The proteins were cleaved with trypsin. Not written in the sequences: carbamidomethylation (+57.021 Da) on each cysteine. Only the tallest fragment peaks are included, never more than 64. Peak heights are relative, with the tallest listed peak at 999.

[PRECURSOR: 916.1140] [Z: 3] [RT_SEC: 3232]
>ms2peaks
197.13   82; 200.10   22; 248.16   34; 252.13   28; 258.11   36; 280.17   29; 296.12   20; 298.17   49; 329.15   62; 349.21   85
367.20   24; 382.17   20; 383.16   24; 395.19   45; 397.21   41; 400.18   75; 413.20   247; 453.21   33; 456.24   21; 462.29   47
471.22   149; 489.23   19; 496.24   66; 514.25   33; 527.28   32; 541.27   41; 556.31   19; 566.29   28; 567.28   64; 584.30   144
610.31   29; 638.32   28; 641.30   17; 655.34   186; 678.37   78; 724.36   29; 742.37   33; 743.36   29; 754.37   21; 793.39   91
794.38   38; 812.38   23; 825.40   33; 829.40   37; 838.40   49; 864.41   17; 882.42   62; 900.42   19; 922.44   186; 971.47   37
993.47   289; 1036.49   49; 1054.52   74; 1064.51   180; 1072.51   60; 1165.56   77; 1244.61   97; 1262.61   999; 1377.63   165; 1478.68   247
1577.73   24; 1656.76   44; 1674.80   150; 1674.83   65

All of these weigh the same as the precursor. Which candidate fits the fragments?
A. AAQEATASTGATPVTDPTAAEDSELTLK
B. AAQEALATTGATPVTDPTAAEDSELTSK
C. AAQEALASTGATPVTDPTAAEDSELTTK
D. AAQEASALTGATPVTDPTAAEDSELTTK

C.

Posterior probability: 0.99
Peak labels: 1262.61 -> y12 | 993.47 -> y9 | 413.20 -> int PVTD | 1478.68 -> y14 | 655.34 -> b7 | 922.44 -> y8 | 1064.51 -> y10 | 1377.63 -> y13 | 1674.80 -> y16 | 471.22 -> b5 | 584.30 -> b6 | 1244.61 -> y12-18 | 793.39 -> y7 | 349.21 -> y3 | 197.13 -> int PV | 678.37 -> y6 | 1165.56 -> y11 | 400.18 -> b4 | 1054.52 -> b12-18 | 567.28 -> b6-17 | 882.42 -> b10-18 | 329.15 -> int AQE | 1072.51 -> b12 | 298.17 -> int TPV | 462.29 -> y4 | 397.21 -> y7^2+ | 971.47 -> b11 | 829.40 -> y16-17^2+ | 258.11 -> int QE | 248.16 -> y2 | 825.40 -> b9-18 | 742.37 -> b8 | 453.21 -> b5-18 | 724.36 -> b8-18 | 280.17 -> int TPV-18 | 566.29 -> b6-18 | 638.32 -> b7-17 | 383.16 -> b4-17 | 1577.73 -> y15 | 200.10 -> int AQ | 382.17 -> b4-18 | 556.31 -> a6